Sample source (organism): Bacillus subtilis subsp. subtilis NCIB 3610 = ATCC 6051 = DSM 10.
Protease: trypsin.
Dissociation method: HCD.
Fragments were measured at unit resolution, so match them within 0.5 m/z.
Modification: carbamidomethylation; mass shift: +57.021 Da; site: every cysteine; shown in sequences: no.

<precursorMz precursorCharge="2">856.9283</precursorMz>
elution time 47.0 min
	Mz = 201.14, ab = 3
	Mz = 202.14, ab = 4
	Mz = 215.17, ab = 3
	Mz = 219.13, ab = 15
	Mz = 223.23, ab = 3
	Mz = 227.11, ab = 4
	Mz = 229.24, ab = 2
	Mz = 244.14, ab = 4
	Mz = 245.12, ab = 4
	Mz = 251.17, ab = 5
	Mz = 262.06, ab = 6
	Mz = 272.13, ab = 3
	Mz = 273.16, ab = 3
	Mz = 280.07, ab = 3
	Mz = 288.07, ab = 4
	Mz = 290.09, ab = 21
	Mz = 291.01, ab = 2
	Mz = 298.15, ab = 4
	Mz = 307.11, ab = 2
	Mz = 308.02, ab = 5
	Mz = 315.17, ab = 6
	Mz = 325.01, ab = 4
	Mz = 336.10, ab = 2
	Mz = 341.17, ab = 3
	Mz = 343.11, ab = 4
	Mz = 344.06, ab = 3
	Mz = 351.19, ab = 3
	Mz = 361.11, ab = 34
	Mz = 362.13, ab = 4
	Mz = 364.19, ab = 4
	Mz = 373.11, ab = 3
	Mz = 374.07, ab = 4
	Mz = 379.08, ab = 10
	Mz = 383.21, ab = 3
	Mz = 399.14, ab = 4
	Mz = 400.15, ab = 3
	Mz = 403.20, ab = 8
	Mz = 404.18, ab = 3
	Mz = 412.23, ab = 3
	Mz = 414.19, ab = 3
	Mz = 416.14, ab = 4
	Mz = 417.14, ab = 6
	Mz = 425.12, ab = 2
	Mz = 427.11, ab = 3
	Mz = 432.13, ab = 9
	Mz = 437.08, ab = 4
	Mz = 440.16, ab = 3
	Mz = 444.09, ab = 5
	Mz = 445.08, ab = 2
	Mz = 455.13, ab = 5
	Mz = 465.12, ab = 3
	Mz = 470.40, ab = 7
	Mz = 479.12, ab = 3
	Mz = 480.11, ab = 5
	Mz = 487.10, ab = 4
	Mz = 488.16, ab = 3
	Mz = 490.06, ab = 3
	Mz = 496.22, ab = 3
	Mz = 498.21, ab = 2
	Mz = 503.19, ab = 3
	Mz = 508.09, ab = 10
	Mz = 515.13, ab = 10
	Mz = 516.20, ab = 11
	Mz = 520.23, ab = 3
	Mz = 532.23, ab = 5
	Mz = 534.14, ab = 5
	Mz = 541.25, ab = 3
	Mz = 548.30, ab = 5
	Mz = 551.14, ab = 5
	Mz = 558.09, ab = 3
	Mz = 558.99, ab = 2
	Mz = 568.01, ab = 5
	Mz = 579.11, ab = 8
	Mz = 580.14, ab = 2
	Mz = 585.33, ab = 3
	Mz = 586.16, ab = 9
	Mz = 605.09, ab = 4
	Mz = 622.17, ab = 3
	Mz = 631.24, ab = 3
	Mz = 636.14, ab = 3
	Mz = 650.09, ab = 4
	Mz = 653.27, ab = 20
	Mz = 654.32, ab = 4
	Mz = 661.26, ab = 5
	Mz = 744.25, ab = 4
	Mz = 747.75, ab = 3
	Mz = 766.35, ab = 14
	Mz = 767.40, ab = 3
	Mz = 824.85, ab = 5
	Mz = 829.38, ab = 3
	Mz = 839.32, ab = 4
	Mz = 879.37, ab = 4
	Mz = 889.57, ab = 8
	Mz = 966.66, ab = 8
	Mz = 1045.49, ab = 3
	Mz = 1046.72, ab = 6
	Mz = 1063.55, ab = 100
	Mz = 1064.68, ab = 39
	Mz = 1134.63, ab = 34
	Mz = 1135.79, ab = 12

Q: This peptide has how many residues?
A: It has 15 residues.

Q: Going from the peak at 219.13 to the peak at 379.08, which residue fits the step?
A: The match is cysteine (C) with carbamidomethylation: gap 159.95, residue mass 160.03.

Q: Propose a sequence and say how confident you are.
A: AM[Oxidation]CEAAPSIIHLLDR
Conf.: 99%
Alternative assignments: nothing close

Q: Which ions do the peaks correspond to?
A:
  219.13 b2+
  272.13 y2-H2O+
  290.09 y2+
  361.11 b3-H2O+
  362.13 b3-H2O+ 13C
  379.08 b3+
  403.20 y3+
  404.18 y3+ 13C
  480.11 a4+
  490.06 b4-H2O+
  498.21 y4-H2O+
  508.09 b4+
  516.20 y4+
  551.14 a5+
  579.11 b5+
  580.14 b5+ 13C
  622.17 a6+
  650.09 b6+
  653.27 y5+
  654.32 y5+ 13C
  766.35 y6+
  767.40 y6+ 13C
  1063.55 y9+
  1064.68 y9+ 13C
  1134.63 y10+
  1135.79 y10+ 13C